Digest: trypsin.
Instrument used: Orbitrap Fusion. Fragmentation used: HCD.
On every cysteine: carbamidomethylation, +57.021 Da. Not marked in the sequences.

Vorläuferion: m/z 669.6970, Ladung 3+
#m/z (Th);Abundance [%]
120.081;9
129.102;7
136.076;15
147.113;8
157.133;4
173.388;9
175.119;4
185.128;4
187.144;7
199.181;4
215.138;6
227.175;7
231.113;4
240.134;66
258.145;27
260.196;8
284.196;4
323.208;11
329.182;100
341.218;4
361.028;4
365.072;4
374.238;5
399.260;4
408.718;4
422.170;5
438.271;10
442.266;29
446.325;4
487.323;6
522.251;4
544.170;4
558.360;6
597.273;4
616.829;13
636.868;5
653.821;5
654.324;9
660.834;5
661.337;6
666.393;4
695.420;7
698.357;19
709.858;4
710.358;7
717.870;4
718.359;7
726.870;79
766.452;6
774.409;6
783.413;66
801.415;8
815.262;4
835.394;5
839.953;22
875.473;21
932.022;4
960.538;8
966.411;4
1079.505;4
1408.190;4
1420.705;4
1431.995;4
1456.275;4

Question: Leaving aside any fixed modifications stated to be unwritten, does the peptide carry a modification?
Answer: Yes, the following: carbamylation on the N-terminus.

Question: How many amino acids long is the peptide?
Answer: 19 amino acid residues.

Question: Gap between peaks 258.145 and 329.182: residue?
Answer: Measured gap 71.037 versus residue mass 71.037: a match to alanine (A).

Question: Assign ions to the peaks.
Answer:
mz,ion
147.113,y(1)
260.196,y(2)
374.238,y(3)
487.323,y(4)
558.360,y(5)
695.420,y(6)
766.452,y(7)
960.538,y(9)
616.829,y(12)^2+
698.357,y(13)^2+
726.870,y(14)^2+
783.413,y(15)^2+
839.953,y(16)^2+
875.473,y(17)^2+
932.022,y(18)^2+
258.145,b(2)
329.182,b(3)
442.266,b(4)
129.102,y(1)-H2O
717.870,y(14)-H2O^2+
718.359,y(14)-NH3^2+
774.409,y(15)-H2O^2+
240.134,b(2)-H2O
157.133,int IA-CO
185.128,int IA
199.181,int II-CO
227.175,int II
284.196,int IIG
341.218,int LNL
136.076,immonium Y

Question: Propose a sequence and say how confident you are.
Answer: [+43.0058]-TIAIIGYGSQGHAHALNLK
Certainty: 90%

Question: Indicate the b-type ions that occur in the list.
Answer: b2, b3 and b4.

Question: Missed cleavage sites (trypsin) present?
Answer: No.

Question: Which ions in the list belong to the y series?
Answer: y1, y2, y3, y4, y5, y6, y7, y9, y12, y13, y14, y15, y16, y17 and y18.